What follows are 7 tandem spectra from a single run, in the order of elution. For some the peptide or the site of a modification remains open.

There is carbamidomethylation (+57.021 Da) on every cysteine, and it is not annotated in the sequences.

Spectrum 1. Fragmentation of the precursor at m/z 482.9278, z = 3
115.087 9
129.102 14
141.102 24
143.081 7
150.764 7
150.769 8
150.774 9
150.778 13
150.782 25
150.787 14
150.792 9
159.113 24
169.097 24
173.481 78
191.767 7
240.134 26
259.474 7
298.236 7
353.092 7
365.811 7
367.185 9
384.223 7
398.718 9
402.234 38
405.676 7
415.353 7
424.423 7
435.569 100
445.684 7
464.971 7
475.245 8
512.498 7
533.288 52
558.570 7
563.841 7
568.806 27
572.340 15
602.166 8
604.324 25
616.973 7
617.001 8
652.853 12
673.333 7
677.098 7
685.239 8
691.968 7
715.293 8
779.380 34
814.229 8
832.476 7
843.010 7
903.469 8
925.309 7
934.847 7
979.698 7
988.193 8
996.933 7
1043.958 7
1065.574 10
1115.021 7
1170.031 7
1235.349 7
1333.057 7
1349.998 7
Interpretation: AAPAAPTASHAVPASK, 90%
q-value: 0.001
Neutral mass: 1445.762 Da
Termini: one end was not made by the enzyme
Peak annotations:
  402.234 y4
  572.340 y6 +AV
  398.718 y8++ +SH
  1065.574 y11 +PTA
  533.288 y11++
  568.806 y12++ +A
  604.324 y13++ +A
  652.853 y14++ +P
  435.569 y14+++
  143.081 b2 +AA
  240.134 b3 +P
  129.102 y1-H2O
  384.223 y4-H2O
  115.087 a2

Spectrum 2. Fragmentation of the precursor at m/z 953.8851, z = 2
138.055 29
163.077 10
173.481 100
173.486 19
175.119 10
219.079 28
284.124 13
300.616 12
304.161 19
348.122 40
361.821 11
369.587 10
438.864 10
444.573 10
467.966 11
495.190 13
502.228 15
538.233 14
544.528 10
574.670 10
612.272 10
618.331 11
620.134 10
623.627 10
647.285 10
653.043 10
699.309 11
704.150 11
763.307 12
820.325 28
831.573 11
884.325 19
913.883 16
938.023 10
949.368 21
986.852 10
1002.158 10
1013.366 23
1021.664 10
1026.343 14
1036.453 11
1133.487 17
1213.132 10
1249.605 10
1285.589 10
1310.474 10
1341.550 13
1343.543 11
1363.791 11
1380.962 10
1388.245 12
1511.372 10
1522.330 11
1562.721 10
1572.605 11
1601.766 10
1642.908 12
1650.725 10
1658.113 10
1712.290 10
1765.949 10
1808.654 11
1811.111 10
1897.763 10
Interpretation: AM[+15.9949]EFAGSAIEGMNM[+31.9898]DER, 45%; alternatively AM[+15.9949]EFAGSAIEGM[+31.9898]NMDER, 40%
The peaks do not settle the modification site.
Neutral mass: 1905.756 Da
Peak annotations (best match):
  175.119 y1 +R
  304.161 y2 +E
  884.325 y7
  1013.366 y8 +E
  1341.550 y12
  219.079 b2 +AM[+15.9949]
  348.122 b3 +E
  495.190 b4 +F
  284.124 b3-CH4SO
  502.228 b5-CH4SO
  763.307 b8-H2O

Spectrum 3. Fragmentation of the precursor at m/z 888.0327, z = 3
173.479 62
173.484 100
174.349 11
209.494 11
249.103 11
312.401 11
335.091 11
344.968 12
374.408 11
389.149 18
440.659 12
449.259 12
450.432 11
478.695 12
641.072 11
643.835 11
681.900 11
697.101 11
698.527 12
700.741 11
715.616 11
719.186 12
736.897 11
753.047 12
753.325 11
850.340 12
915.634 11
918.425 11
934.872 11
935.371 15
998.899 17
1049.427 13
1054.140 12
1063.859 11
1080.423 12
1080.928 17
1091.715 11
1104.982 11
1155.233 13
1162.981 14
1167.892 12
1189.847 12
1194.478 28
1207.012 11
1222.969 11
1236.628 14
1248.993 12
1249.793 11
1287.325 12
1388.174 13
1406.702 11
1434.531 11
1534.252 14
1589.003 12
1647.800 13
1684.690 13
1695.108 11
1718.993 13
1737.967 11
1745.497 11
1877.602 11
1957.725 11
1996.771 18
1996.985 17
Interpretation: LCDLYENDSIFDKFDCCM[+15.9949]SGR via the M+1 peak, 45%; alternatively another sequence or form, 55%
Neutral mass: 2661.076 Da (M+1 peak)
Peak annotations:
  1996.771 y16
  998.899 y16++
  1080.423 y17++ +Y
  1194.478 y19++ +DL
  389.149 b3 +LCD
  1080.928 y17++ isotope

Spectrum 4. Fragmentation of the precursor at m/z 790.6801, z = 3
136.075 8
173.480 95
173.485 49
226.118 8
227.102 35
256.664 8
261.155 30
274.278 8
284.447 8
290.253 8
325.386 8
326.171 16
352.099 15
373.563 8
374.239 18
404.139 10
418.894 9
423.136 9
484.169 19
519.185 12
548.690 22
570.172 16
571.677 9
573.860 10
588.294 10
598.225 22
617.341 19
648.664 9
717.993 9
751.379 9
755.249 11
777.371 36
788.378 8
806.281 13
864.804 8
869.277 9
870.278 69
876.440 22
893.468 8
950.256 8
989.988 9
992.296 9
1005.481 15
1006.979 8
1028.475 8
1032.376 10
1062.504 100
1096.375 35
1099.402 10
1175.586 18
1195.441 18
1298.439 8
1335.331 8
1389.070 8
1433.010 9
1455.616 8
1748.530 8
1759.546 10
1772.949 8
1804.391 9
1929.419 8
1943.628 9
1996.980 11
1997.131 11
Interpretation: M[+31.9898]GMAM[+15.9949]GQDPEVLGEVCGWINK, 60%; alternatively MGM[+31.9898]AM[+15.9949]GQDPEVLGEVCGWINK, 30%
The peaks do not settle the modification site.
Neutral mass: 2369.018 Da
Peak annotations (best match):
  261.155 y2 +NK
  374.239 y3 +I
  617.341 y5 +GW
  777.371 y6 +C
  876.440 y7 +V
  1005.481 y8 +E
  1062.504 y9 +G
  1175.586 y10 +L
  588.294 y10++
  352.099 b3 +M[+31.9898]GM
  423.136 b4 +A
  570.172 b5 +M[+15.9949]
  755.249 b7 +GQ
  870.278 b8 +D
  1096.375 b10 +PE
  1195.441 b11 +V
  806.281 b8-CH4SO
  1032.376 b10-CH4SO
  227.102 PE internal
  326.171 PEV internal
  404.139 CGW internal

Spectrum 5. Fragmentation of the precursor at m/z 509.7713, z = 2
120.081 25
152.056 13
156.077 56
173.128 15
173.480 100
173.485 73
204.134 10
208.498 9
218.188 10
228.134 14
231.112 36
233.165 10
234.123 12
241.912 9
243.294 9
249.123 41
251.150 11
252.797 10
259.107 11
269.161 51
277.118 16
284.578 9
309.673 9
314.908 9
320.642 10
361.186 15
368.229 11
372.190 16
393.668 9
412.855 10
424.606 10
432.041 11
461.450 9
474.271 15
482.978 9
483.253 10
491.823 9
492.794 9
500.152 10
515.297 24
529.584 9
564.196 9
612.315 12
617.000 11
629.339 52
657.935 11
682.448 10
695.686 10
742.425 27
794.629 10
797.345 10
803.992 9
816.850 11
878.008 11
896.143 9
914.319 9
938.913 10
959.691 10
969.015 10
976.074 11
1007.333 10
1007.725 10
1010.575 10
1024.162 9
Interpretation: EFINFVLH, 99%
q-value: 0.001
Neutral mass: 1017.528 Da
Termini: one end was not made by the enzyme
Peak annotations:
  156.077 y1 +H
  269.161 y2 +L
  368.229 y3 +V
  515.297 y4 +F
  629.339 y5 +N
  742.425 y6 +I
  277.118 b2 +EF
  251.150 y2-H2O
  612.315 y5-NH3
  259.107 b2-H2O
  372.190 b3-H2O
  249.123 a2
  361.186 NFV internal
  474.271 INFV internal
  120.081 imm(F)

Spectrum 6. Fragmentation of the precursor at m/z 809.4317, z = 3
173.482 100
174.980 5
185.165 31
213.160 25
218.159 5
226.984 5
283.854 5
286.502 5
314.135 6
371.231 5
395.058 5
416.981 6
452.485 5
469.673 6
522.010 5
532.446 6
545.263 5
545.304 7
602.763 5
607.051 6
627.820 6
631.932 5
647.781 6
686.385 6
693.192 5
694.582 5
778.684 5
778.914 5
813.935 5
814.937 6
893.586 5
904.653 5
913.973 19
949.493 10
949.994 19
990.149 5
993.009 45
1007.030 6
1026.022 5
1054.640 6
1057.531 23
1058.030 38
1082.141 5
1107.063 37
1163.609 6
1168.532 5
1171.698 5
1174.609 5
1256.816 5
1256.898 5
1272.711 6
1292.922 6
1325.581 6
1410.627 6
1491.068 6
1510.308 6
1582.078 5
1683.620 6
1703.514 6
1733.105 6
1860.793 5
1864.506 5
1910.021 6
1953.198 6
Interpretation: VIVESAAEARPGVLELMDEGLAR via the M+1 peak, 90%
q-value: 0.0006
Neutral mass: 2425.273 Da (M+1 peak)
Peak annotations:
  545.304 y5
  813.935 y15++
  913.973 y17++ +AE
  949.493 y18++ +A
  993.009 y19++ +S
  1057.531 y20++ +E
  1107.063 y21++ +V
  1163.609 y22++ +I
  213.160 b2 +VI
  185.165 a2
  949.994 y18++ isotope
  1058.030 y20++ isotope

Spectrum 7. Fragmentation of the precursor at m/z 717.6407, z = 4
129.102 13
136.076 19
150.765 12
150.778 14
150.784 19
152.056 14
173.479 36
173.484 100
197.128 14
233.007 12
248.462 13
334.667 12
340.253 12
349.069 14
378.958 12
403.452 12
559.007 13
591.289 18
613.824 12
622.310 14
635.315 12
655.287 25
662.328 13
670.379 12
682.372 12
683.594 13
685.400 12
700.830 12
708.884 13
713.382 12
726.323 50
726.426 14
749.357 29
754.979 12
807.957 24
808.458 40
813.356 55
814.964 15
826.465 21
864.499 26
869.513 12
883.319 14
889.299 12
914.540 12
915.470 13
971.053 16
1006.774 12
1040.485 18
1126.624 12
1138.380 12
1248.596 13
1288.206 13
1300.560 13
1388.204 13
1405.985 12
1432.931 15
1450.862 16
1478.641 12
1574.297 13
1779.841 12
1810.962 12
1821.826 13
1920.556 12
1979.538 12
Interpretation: EKLDNLITTKPVVYLVNLSAADFM[+15.9949]R via the M+1 peak, 90%
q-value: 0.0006
Neutral mass: 2866.534 Da (M+1 peak)
Peak annotations:
  655.287 y5
  726.323 y6 +A
  813.356 y7 +S
  1040.485 y9 +NL
  713.382 b6
  826.465 b7 +I
  726.426 b13++
  807.957 b14++ +Y
  864.499 b15++ +L
  971.053 b17++ +VN
  685.400 b18+++ +L
  591.289 y5-CH4SO
  662.328 y6-CH4SO
  749.357 y7-CH4SO
  808.458 b7-H2O
  136.076 imm(Y)

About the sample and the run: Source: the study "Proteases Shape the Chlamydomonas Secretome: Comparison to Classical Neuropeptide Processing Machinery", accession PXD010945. Origin (species): Chlamydomonas reinhardtii. Experimental condition: material: soluble secretome of mating gametes; extract: SDS-PAGE gel slice, tryptic digest. The protein sample was treated with trypsin for digestion. Mass spectrometer Orbitrap Fusion, fragmentation HCD.